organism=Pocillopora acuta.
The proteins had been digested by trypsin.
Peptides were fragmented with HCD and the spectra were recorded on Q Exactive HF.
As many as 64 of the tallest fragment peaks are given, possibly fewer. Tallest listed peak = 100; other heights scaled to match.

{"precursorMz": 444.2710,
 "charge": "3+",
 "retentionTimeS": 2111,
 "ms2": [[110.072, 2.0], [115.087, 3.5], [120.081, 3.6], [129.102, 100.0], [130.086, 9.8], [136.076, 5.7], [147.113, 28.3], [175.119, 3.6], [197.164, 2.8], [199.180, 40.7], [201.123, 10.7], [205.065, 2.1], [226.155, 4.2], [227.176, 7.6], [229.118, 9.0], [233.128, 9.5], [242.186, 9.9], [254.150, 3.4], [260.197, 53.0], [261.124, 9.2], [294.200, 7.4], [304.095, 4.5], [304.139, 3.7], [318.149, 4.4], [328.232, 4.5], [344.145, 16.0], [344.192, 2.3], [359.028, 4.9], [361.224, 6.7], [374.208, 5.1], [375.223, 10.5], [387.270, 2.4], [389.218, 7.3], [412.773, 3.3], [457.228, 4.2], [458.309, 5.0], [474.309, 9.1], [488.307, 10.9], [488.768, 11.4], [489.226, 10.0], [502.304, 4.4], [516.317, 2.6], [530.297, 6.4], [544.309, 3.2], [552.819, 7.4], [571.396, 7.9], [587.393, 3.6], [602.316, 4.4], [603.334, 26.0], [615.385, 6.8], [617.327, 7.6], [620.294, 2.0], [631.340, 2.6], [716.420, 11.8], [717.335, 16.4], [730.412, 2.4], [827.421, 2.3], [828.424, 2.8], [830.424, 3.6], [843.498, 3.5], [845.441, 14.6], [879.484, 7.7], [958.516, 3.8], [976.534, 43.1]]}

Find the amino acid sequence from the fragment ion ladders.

The precursor m/z of 444.2710 at charge 3+ translates to a neutral mass of 1329.791 Da.

In the y series, reading runs from the C-terminus and begins at water plus a proton (19.018):
y1 147.113: +128.095 = K
y2 260.197: +113.084 = L/I
y3 375.223: +115.026 = D
y4 488.307: +113.084 = L/I
y5 603.334: +115.027 = D
y6 716.420: +113.086 = L/I
y7 879.484: +163.064 = Y
y8 976.534: +97.050 = P
Last y ion to whole peptide (MH+): 354.26 = an unread stretch

b-ion ladder, read starting at the N-terminus, from a single proton (1.007):
b2 227.176: +226.169 = tentatively L/I + L/I
b? 615.385: +388.209 = an unread stretch
b? 843.498: +228.113 = a gap (could be D + L/I, or E + V, or M + P, in either order)

Given the precursor mass, the b ion at 227.176 and the y ion at 976.534 break bonds that are 128.10 apart: K

These singly charged ions give only part of the sequence: {226.169}KPYLDLDLK. I and L are not distinguished.

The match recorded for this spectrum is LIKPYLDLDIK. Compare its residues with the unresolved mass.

LI accounts for the 226.169 gap (calc. 226.168).
Peptide mass: 1329.791 Da (calculated).

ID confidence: confident, 99%
Ion assignments: y1-H2O 129.102 | y1-NH3 130.086 | imm(Y) 136.076 | y1 147.113 | a2 199.180 | LD-CO internal 201.123 | KP internal 226.155 | b2 227.176 | LD internal 229.118 | PY-CO internal 233.128 | y2-H2O 242.186 | y2 260.197 | PY internal 261.124 | DLD internal 344.145 | PYL internal 374.208 | y3 375.223 | KPY internal 389.218 | LDLD internal 457.228 | y4 488.307 | y8 2+ 488.768 | IKPY internal 502.304 | y9-NH3 2+ 544.309 | y9 2+ 552.819 | a5 587.393 | PYLDL internal 602.316 | y5 603.334 | b5 615.385 | y6 716.420 | b7 843.498 | y7 879.484 | y8-H2O 958.516 | y8 976.534